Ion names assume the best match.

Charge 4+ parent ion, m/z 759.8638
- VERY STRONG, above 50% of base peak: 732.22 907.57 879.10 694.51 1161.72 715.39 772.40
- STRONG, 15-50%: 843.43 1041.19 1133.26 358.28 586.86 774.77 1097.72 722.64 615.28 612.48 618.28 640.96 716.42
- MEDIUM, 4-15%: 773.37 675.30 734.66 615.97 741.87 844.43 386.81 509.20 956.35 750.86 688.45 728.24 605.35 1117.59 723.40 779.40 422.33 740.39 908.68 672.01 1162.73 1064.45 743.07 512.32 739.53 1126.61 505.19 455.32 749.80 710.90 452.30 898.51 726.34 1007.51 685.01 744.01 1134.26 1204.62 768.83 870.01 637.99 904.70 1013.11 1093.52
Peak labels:
mz,ion
505.19,y5
618.28,y6 +P[Oxidation]
715.39,y7 +P
772.40,y8 +G
386.81,y8²⁺
843.43,y9 +A
422.33,y9²⁺
1126.61,y12 +P[Oxidation]GL
612.48,y13²⁺ +P
640.96,y14²⁺ +G
904.70,y19²⁺
358.28,b1 +[TMT6plex]-Q
512.32,b3 +GP
586.86,b10²⁺
615.28,b11²⁺ +G
672.01,b12²⁺ +P[Oxidation]
879.10,b16²⁺
907.57,b17²⁺ +G
1041.19,b20²⁺ +PP[Oxidation]G
1097.72,b21²⁺ +L
1133.26,b22²⁺ +A
1161.72,b23²⁺ +G
956.35,b18²⁺ or y10
716.42,y7 M+1
773.37,y8 M+1
844.43,y9 M+1
Sequence: [TMT6plex]-QGPSGSSGERGP[Oxidation]P[Oxidation]GPM[Oxidation]GPP[Oxidation]GLAGPP[Oxidation]GESGR [uncertain, 40%]; alternatively [TMT6plex]-QGPSGSSGERGP[Oxidation]P[Oxidation]GP[Oxidation]MGPP[Oxidation]GLAGPP[Oxidation]GESGR [outside chance, 20%]; alternatively [TMT6plex]-QGPSGSSGERGPP[Oxidation]GP[Oxidation]M[Oxidation]GPP[Oxidation]GLAGPP[Oxidation]GESGR [outside chance, 10%]; alternatively none of these [outside chance, 30%]

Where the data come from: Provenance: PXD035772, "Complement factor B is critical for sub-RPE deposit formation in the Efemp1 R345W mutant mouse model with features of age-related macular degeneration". Material from Mus musculus was analysed. Proteolytic enzyme: trypsin. Instrument = Orbitrap Fusion Lumos; fragmentation = CID. Fragment tolerance: 0.5 m/z.